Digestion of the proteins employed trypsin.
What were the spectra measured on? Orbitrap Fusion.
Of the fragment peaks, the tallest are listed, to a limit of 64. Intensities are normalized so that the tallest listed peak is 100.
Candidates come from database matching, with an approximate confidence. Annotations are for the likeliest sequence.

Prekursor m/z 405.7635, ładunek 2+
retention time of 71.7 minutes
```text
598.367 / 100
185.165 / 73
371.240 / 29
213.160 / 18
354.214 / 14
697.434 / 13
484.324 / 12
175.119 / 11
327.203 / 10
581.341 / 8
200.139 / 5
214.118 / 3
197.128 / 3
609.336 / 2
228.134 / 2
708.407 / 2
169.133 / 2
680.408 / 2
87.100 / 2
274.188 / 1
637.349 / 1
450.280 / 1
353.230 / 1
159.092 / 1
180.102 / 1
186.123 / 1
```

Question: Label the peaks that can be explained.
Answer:
175.119 y_1
274.188 y_2
371.240 y_3
484.324 y_4
598.367 y_5
697.434 y_6
213.160 b_2
327.203 b_3
353.230 y_3-H2O
354.214 y_3-NH3
581.341 y_5-NH3
680.408 y_6-NH3
185.165 a_2
169.133 PV-CO internal
186.123 VN-CO internal
197.128 PV internal
200.139 NL-CO internal
214.118 VN internal
228.134 NL internal

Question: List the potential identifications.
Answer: LVNLPVR
Estimated confidence: 0.99